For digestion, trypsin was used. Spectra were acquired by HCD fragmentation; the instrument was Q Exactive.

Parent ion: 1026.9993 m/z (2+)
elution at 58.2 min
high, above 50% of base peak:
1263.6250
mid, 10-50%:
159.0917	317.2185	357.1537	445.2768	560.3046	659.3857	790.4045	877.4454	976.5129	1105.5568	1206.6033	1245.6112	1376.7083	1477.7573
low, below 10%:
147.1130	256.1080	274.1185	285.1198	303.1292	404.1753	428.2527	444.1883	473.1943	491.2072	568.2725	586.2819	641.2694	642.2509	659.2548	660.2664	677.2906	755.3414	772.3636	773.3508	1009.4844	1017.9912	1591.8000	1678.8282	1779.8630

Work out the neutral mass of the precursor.
A neutral mass of 2051.984 Da follows from (m/z − 1.00728) × 2.

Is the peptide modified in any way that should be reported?
The answer is no.

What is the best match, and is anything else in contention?
WSTSNTLGTEVSMVDQGLK
Probability: 0.99

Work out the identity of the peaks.
y12+: 1263.6250
y8+: 877.4454
y13+: 1376.7083
y5+: 560.3046
y9+: 976.5129
y11+: 1206.6033
y4+: 445.2768
y10+: 1105.5568
imm W: 159.0917
y14+: 1477.7573
b3-H2O+: 357.1537
y3+: 317.2185
y12-H2O+: 1245.6112
b6-NH3+: 660.2664
y15+: 1591.8000
y16+: 1678.8282
b2+: 274.1185
y4-NH3+: 428.2527
internal TSN-H2O: 285.1198
internal TSN: 303.1292
b7-H2O+: 772.3636
b7-NH3+: 773.3508
prec-H2O++: 1017.9912
b2-H2O+: 256.1080
b4-H2O+: 444.1883
internal TSNT: 404.1753
b6+: 677.2906
y1+: 147.1130

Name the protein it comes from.
Voltage-dependent anion-selective channel protein 3 (PSYICH_LOCUS10449, A0A9P0D3W2), residues 106 to 124.